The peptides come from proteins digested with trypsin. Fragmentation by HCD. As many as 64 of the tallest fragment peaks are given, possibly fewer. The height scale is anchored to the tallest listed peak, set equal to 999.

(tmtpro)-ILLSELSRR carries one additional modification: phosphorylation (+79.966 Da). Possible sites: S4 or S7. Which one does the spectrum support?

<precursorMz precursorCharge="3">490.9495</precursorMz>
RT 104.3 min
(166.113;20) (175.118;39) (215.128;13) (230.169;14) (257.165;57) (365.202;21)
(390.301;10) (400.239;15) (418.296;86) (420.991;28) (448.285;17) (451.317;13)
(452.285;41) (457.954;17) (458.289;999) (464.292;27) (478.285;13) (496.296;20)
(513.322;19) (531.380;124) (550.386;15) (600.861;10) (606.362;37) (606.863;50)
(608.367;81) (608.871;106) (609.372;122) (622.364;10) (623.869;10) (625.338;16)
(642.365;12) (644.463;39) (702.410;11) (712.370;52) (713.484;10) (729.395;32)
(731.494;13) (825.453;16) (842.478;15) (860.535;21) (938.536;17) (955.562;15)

Placement on S7 fits b4 at 731.494 and b5 at 860.535; placement on S4 does not. With the modification at S7, the peptide reads (tmtpro)-ILLSELS(ph)RR.

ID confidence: very strong
Identified fragments: 166.113: y2 2+, 175.118: y1, 257.165: y4-H3PO4 2+, 365.202: y6-H3PO4 2+, 390.301: a1, 400.239: y3-H3PO4, 418.296: b1, 458.289: parent-H3PO4 3+, 478.285: y8-H3PO4 2+, 513.322: y4-H3PO4, 531.380: b2, 642.365: y5-H3PO4, 644.463: b3, 713.484: b4-H2O, 729.395: y6-H3PO4, 731.494: b4, 842.478: y7-H3PO4, 860.535: b5, 955.562: y8-H3PO4